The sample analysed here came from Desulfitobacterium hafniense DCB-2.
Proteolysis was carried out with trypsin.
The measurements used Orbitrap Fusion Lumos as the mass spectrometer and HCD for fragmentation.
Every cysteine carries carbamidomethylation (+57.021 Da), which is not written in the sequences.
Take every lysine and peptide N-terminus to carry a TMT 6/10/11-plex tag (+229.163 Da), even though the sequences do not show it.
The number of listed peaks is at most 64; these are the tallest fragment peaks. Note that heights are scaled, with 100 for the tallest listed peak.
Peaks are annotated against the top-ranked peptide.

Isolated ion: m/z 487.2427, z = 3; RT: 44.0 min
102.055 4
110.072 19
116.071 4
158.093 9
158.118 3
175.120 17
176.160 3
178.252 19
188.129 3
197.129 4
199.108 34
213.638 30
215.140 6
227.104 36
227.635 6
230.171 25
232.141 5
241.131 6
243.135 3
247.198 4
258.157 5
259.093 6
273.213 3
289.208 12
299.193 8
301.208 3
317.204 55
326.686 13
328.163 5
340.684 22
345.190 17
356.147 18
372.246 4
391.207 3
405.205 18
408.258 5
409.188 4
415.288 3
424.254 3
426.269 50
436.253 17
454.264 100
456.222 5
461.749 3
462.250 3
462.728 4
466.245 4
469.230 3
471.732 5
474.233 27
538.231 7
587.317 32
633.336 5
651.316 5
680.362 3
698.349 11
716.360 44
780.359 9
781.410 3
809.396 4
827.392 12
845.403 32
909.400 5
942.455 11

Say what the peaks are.
102.055 immonium E, 110.072 immonium H, 158.093 y(1)-NH3+, 175.120 y(1)+, 199.108 internal-PE-CO, 215.140 internal-EI-CO, 227.104 internal-PE, 227.635 b(2)++, 230.171 whole tag, 243.135 internal-EI, 258.157 y(2)-CH4SO+, 259.093 internal-EE, 289.208 a(1)+, 317.204 b(1)+, 340.684 b(4)++, 345.190 y(3)-CH4SO+, 356.147 internal-PEE, 405.205 b(5)++, 409.188 y(3)+, 426.269 a(2)+, 436.253 b(2)-H2O+, 454.264 b(2)+, 461.749 b(6)++, 462.250 b(6)++ isotope, 469.230 internal-PEEI, 474.233 y(4)-CH4SO+, 538.231 y(4)+, 587.317 y(5)-CH4SO+, 651.316 y(5)+, 680.362 b(4)+, 716.360 y(6)-CH4SO+, 780.359 y(6)+, 781.410 a(5)+, 809.396 b(5)+, 845.403 y(7)-CH4SO+, 909.400 y(7)+, 942.455 y(8)-CH4SO+

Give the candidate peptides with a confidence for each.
{"SHPEEIESM[Oxidation]R": "very high, 99%"}